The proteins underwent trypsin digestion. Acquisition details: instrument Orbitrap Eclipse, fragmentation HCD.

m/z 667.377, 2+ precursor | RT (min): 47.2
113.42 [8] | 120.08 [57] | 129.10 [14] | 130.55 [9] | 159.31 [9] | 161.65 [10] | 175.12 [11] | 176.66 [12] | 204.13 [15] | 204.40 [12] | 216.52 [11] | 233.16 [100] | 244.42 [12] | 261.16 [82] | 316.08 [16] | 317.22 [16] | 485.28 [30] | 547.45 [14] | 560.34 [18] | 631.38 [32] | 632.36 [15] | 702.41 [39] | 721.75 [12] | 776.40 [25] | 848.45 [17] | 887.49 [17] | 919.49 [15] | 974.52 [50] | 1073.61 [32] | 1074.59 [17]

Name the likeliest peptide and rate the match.
* FLVSNAAAGSVIGK 0.99

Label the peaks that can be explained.
120.08 (immonium F), 129.10 (y1-H2O), 204.13 (y2), 233.16 (a2), 261.16 (b2), 317.22 (y3), 560.34 (y6), 631.38 (y7), 702.41 (y8), 887.49 (y10), 974.52 (y11), 1073.61 (y12)

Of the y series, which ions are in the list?
y2, y3, y6, y7, y8, y10, y11 and y12.